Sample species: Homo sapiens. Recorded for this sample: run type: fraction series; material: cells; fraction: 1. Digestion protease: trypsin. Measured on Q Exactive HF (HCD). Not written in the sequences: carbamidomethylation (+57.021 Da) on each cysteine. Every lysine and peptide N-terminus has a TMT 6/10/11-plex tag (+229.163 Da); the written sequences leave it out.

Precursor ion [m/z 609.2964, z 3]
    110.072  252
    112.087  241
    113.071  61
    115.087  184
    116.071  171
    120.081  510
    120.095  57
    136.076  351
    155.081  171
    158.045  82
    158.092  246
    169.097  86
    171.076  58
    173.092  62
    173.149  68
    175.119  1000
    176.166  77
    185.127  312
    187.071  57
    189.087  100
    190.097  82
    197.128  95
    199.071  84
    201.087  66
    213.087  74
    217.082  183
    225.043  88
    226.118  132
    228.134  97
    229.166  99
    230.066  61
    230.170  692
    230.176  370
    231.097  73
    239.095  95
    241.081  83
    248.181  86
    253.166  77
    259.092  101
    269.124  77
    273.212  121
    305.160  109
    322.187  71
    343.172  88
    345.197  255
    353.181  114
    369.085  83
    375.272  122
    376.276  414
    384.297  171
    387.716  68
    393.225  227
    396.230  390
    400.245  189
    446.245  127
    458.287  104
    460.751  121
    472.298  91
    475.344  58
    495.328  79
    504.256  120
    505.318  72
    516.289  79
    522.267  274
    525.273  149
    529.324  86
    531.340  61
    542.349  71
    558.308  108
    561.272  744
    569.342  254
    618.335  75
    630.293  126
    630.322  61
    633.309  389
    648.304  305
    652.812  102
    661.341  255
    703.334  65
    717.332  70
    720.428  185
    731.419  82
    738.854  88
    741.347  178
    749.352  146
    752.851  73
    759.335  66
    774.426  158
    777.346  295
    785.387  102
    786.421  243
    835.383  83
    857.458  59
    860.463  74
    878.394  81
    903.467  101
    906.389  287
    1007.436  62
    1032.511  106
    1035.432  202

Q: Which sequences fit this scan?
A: DTDSEEEIREAFR [0.99]

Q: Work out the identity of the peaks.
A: imm. R-NH3 = 112.09; imm. F = 120.08; y1-NH3 = 158.09; internal EA-CO = 173.09; y1 = 175.12; internal TD-CO = 189.09; internal TD-H2O = 199.07; internal EA = 201.09; internal TD = 217.08; whole tag = 230.17; internal EE-CO = 231.10; internal EE-H2O = 241.08; internal EE = 259.09; y2-NH3 = 305.16; y2 = 322.19; b1 = 345.20; y6-NH3^2 = 387.72; y3 = 393.23; y6^2 = 396.23; b2 = 446.25; y7^2 = 460.75; y4-H2O = 504.26; y4 = 522.27; y8^2 = 525.27; b3 = 561.27; b4-H2O = 630.29; y10^2 = 633.31; b4 = 648.30; b9^2 = 652.81; y5-NH3 = 661.34; b10^2 = 717.33; y12^2 = 741.35; a5 = 749.35; b11^2 = 752.85; b5-H2O = 759.34; y6-NH3 = 774.43; b5 = 777.35; a6 = 878.39; y7-NH3 = 903.47; b6 = 906.39; a7 = 1007.44; y8-NH3 = 1032.51; b7 = 1035.43

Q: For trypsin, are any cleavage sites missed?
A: n = 1; after R9.

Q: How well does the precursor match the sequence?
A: Calculated m/z: 609.2970; error: -1.0 ppm.

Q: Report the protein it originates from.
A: Calmodulin-1 (CALM1, P0DP23), residues 79 to 91.

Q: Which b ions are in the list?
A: b1, b2, b3, b4, b5, b6, b7, b9, b10 and b11.